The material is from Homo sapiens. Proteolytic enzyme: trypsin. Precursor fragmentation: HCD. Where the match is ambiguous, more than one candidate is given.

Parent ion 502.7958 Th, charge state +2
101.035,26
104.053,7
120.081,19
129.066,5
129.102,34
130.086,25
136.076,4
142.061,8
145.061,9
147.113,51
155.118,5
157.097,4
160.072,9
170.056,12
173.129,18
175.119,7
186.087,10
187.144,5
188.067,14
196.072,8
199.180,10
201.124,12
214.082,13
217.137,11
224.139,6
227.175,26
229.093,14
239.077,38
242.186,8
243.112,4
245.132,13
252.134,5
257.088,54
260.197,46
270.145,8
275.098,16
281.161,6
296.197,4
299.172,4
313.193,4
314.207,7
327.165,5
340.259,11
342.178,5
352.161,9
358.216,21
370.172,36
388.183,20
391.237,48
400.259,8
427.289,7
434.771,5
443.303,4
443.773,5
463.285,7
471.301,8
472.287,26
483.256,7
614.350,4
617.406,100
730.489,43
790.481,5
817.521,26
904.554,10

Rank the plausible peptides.
[Carbamyl]-GSSLLLMLK [0.99]

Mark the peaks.
147.113 y1 | 260.197 y2 | 391.237 y3 | 617.406 y5 | 730.489 y6 | 817.521 y7 | 904.554 y8 | 101.035 b1 | 188.067 b2 | 275.098 b3 | 388.183 b4 | 614.350 b6 | 129.102 y1-H2O | 130.086 y1-NH3 | 242.186 y2-H2O | 400.259 y7-H2O++ | 443.773 y8-H2O++ | 170.056 b2-H2O | 257.088 b3-H2O | 370.172 b4-H2O | 483.256 b5-H2O | 160.072 a2 | 173.129 internal-SL-CO | 199.180 internal-LL-CO | 201.124 internal-SL | 217.137 internal-LM-CO | 227.175 internal-LL | 245.132 internal-LM | 296.197 internal-SLL-H2O | 314.207 internal-SLL | 340.259 internal-LLL | 358.216 internal-LLM | 427.289 internal-SLLL | 471.301 internal-LLLM | 104.053 imm. M

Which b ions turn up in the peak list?
b1, b2, b3, b4 and b6.

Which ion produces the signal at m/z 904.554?
m/z 904.554 corresponds to y8, i.e. the last 8 residues (SSLLLMLK), charge 1+.

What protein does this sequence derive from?
Leucyl-cystinyl aminopeptidase (LNPEP, Q9UIQ6), residues 552 to 560.

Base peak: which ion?
At m/z 617.406: y5, corresponding to the last 5 residues (LLMLK), charge 1+.